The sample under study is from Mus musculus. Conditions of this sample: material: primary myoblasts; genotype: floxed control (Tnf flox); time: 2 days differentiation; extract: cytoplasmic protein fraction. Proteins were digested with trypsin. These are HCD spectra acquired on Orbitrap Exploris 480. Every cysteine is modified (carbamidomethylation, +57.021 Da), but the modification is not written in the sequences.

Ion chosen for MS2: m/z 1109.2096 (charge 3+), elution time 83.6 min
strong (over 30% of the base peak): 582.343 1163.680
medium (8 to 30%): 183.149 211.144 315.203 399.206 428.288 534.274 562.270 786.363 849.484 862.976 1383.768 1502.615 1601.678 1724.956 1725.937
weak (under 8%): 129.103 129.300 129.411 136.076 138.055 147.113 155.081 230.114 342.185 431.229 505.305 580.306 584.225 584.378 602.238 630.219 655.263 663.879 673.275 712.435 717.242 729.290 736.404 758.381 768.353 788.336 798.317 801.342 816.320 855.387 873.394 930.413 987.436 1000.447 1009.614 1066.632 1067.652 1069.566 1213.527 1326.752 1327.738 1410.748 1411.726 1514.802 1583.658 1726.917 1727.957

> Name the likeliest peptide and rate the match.
ATEGGGEALSGGPECEVPLMGYPGPSLQGVLPAK
Probability correct: 0.99

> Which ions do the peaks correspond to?
y1 at 147.113, y3 at 315.203, y4 at 428.288, y6 at 584.378, y7 at 712.435, y10 at 1009.614, y10++ at 505.305, y11 at 1066.632, y12 at 1163.680, y12++ at 582.343, y13 at 1326.752, y13++ at 663.879, y14 at 1383.768, y15 at 1514.802, y17 at 1724.956, y17++ at 862.976, b7 at 602.238, b8 at 673.275, b9 at 786.363, b10 at 873.394, b11 at 930.413, b12 at 987.436, b14 at 1213.527, b16 at 1502.615, b17 at 1601.678, y1-H2O at 129.103, b2-H2O at 155.081, b7-H2O at 584.225, b8-H2O at 655.263, b9-H2O at 768.353, b10-H2O at 855.387, b17-H2O at 1583.658, int PL-CO at 183.149, int PL at 211.144, int PLM at 342.185, int PLMG at 399.206, int PLMGY at 562.270, int PGPSLQ at 580.306, imm(Y) at 136.076

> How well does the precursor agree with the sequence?
theoretical_mz=1109.2075; error=+1.9 ppm.

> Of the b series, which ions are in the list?
b7, b8, b9, b10, b11, b12, b14, b16 and b17.

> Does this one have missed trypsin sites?
Missed sites: 0.

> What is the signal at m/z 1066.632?
m/z 1066.632 is y11: the last 11 residues (GPSLQGVLPAK), charge 1+.